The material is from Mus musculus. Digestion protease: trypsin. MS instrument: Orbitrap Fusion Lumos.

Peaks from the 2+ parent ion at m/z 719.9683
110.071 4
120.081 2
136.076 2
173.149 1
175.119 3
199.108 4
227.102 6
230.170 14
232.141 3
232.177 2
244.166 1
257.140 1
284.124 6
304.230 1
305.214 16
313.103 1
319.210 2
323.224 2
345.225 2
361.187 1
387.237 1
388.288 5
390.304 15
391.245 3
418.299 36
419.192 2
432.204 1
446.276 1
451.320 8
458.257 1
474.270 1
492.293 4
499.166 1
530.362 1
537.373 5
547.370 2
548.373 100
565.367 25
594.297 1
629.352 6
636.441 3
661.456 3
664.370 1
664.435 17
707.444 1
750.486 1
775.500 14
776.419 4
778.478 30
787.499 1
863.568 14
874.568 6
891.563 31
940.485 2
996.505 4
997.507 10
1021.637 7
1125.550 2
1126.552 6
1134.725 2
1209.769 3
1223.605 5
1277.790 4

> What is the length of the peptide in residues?
8 residues long.

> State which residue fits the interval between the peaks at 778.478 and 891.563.
The spacing comes out at 113.085. That corresponds to leucine or isoleucine (L/I), residue mass 113.084.

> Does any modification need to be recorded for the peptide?
Yes; a TMTpro tag on the N-terminus and a TMTpro tag on K8.

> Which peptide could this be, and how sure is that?
[TMTpro]-LFVGGIPK[TMTpro]
Certainty: very high

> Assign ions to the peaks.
{"120.08": "immonium F", "305.21": "whole tag", "361.19": "internal FVGG", "390.30": "a1", "418.30": "b1", "451.32": "y1", "530.36": "y2-H2O", "537.37": "a2", "548.37": "y2", "565.37": "b2", "636.44": "a3", "661.46": "y3", "664.44": "b3", "750.49": "a5", "775.50": "y5", "778.48": "b5", "863.57": "a6", "874.57": "y6", "891.56": "b6", "1021.64": "y7"}

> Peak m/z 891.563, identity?
Ion: b6. m/z: 891.563. Corresponds to the first 6 residues (LFVGGI), charge 1+.

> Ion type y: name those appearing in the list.
y1, y2, y3, y5, y6 and y7.

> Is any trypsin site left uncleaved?
It has none.

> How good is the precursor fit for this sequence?
Calc. m/z 719.9675, error +1.1 ppm.